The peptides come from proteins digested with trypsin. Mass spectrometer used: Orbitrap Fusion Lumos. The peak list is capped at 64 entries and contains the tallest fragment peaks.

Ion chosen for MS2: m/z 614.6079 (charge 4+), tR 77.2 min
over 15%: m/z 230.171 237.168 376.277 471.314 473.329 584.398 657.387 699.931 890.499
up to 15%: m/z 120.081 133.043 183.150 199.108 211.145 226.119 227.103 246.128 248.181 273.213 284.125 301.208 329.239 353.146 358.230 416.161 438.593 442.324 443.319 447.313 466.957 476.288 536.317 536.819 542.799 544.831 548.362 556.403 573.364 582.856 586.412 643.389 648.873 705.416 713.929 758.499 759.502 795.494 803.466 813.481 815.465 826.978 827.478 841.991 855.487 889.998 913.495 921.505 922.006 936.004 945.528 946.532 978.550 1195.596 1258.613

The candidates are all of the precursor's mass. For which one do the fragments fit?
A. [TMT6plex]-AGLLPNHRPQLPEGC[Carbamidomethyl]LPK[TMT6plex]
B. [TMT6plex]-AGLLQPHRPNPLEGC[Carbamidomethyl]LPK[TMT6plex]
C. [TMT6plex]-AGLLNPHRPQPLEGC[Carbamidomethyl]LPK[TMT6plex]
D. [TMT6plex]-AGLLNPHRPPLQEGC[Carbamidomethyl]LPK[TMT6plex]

(A)
Match counts for b and y ions: 17 for A, 13 for B, 15 for C and 13 for D.

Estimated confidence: 99%
Assigned peaks: 133.04 imm C(cam) | 183.15 LP-CO internal | 199.11 PE-CO internal | 211.15 LP internal | 226.12 PQ internal | 227.10 PE internal | 230.17 intact tag | 237.17 y2 2+ | 273.21 a1 | 284.13 PEG internal | 301.21 b1 | 358.23 b2 | 376.28 y1 | 438.59 b10 3+ | 443.32 a3 | 471.31 b3 | 473.33 y2 | 476.29 b11 3+ | 536.32 b8-NH3 2+ | 536.82 b8-NH3 2+ M+1 | 544.83 b8 2+ | 556.40 a4 | 584.40 b4 | 586.41 y3 | 648.87 b10-NH3 2+ | 657.39 b10 2+ | 705.42 b11-NH3 2+ | 713.93 b11 2+ | 795.49 b6 | 803.47 y5 | 826.98 b13 2+ | 827.48 b13 2+ M+1 | 855.49 b14 2+
Likely also present: [TMT6plex]-VIMVTGDHPITAK[TMT6plex] [z=3] - 442.32 b2 | 447.31 y2 | 548.36 y3 | 573.36 b3 | 758.50 y5 | 945.53 b7